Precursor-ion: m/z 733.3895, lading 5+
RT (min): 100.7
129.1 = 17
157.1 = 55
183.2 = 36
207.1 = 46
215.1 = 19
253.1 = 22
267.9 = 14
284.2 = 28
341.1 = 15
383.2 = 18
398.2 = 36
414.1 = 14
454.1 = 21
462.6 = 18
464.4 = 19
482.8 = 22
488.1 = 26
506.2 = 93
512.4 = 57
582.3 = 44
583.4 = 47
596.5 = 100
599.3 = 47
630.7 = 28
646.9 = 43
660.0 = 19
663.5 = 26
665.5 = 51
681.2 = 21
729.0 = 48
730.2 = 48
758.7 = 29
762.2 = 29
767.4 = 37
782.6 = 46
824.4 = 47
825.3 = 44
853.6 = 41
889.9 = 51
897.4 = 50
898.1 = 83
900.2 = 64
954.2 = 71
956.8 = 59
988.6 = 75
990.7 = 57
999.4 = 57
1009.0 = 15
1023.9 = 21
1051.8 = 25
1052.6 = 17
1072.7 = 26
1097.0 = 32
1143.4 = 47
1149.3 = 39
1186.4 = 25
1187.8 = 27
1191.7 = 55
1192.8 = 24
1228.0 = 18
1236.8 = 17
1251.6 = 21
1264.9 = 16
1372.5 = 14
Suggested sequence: QVIREDLGKEIHDLFLSFDDTPLGAASLAQVHK
Probability: 99%
Elemental formula: C164H260N44O51; Mass error: +0.2 ppm; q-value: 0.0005; Protein: AarF domain-containing protein kinase 1 (Adck1, Q9D0L4); Organism: Mus musculus; Neutral mass: 3661.911 Da
Marked peaks:
284.2  y2
383.2  y3
582.3  y5
782.6  y7
853.6  y8
1191.7  y12
596.5  y12^2+
646.9  y13^2+
762.2  y15^2+
1009.0  y19^2+
341.1  b3
767.4  b13^2+
897.4  b15^2+
954.2  b16^2+
665.5  b17^3+
1186.4  b20^2+
1236.8  b21^2+
1051.8  b29^3+
129.1  y1-H2O
1228.0  b21-H2O^2+ or b21-NH3^2+
1192.8  y12 isotope

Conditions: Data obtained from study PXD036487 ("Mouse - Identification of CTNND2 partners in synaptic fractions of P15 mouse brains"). Sample species: Mus musculus. Brain subcellular fractionation gave CHAPS-solubilised synaptic membranes; co-IP used anti-CTNND2 or IgG cross-linked to protein G magnetic beads; on-bead trypsin/LysC digestion; C18 StageTip desalting; LC-MS/MS on an Orbitrap Fusion. Recorded for this sample: strain: Swiss; material: brain synaptic membrane fraction; time: postnatal day 15. Peptides were produced with trypsin as the protease. Which instrument and fragmentation? Orbitrap Fusion and HCD. Fragment masses are of low resolution, good to about 0.5 m/z.